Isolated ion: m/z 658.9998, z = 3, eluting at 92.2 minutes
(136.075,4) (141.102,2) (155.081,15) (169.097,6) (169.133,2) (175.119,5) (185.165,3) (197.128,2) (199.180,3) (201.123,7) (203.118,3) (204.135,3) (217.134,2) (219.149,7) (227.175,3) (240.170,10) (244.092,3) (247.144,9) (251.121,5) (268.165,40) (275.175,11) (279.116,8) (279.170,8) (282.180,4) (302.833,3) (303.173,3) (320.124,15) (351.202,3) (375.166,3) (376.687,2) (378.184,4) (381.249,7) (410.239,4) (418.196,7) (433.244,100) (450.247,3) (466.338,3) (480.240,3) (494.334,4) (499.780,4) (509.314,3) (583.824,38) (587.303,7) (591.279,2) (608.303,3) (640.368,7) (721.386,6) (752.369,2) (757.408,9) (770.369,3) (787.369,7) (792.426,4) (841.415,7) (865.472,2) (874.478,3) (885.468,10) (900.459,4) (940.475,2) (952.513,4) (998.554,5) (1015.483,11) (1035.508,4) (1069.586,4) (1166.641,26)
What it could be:
#1 VPPEVM[Oxidation]TAVDQALQEFGK (fairly confident, 90%)
Molecular formula: C87H139N21O29S; Calculated mass: 1973.9768 Da; Precursor error: +0.4 ppm; Backbone bonds with an ion: 10 of 17; Protein: Peroxisomal 2,4-dienoyl-CoA reductase [(3E)-enoyl-CoA-producing] (Decr2, Q9WV68); Observed mass: 1973.978 Da; Order not fixed by the main ion series: V1-P2, P3-T7, D10-Q11, G17-K18
Annotated peaks: 169.13 = a(2); 197.13 = b(2); 204.14 = y(2); 351.20 = y(3); 480.24 = y(4); 591.28 = y(5)-NH3; 608.30 = y(5); 721.39 = y(6); 752.37 = b(7)-H2O; 770.37 = b(7); 792.43 = y(7); 841.42 = b(8); 940.48 = b(9); 1035.51 = y(9)
Probable second peptide in the scan: GDFMFVIPALQVAHFQR (3+, m/z 659.35): 175.12 = y(1); 320.12 = b(3); 450.25 = y(3); 587.30 = y(4); 757.41 = y(6); 885.47 = y(7); 998.55 = y(8); 1069.59 = y(9); 1166.64 = y(10)

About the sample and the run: The sample originates from Mus musculus. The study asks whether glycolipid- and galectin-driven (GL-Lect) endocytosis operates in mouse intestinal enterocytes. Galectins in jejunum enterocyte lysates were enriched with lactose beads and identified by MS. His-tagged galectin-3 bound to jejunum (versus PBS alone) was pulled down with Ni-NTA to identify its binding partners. Experimental condition: strain: C57BL/6; material: jejunum enterocytes. Proteolysis was carried out with trypsin. Frag. method: HCD.